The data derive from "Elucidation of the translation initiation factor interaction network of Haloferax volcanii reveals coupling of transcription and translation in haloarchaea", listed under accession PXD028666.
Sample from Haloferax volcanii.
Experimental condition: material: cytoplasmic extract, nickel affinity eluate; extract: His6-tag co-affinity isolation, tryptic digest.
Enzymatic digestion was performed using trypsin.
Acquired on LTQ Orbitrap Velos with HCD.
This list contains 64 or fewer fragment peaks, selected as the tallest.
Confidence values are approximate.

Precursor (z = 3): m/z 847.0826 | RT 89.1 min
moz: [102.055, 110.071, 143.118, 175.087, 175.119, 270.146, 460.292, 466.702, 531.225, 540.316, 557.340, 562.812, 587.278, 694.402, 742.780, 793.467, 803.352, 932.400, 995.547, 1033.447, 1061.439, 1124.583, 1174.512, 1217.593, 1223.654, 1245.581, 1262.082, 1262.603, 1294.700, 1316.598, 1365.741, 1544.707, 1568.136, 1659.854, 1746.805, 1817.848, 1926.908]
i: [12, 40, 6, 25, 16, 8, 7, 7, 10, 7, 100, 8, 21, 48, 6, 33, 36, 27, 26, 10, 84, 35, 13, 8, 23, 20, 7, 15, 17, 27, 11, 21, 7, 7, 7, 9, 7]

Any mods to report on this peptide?
Yep: oxidation on W15.

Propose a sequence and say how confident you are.
SRDIDTDEELAAVEW(+15.99)VHPTAIR
Probability correct: 0.90
Next best: nothing close

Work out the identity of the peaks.
102.055 -> immonium E, 110.071 -> immonium H, 175.119 -> y(1), 270.146 -> int(PTA), 460.292 -> y(4), 466.702 -> b(8)²⁺, 531.225 -> b(9)²⁺, 540.316 -> y(5)-NH3, 557.340 -> y(5), 587.278 -> b(5), 694.402 -> y(6), 793.467 -> y(7), 803.352 -> b(7), 932.400 -> b(8), 995.547 -> y(8), 1033.447 -> a(9), 1061.439 -> b(9), 1124.583 -> y(9), 1174.512 -> b(10), 1217.593 -> y(21)-H2O²⁺, 1223.654 -> y(10), 1294.700 -> y(11), 1316.598 -> b(12), 1365.741 -> y(12), 1544.707 -> b(14), 1746.805 -> b(15)

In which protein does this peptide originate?
NUDIX domain-containing protein (JK351_12485, A0A8T5C3S2), residues 93 to 114.

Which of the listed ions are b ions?
b5, b7, b8, b9, b10, b12, b14 and b15.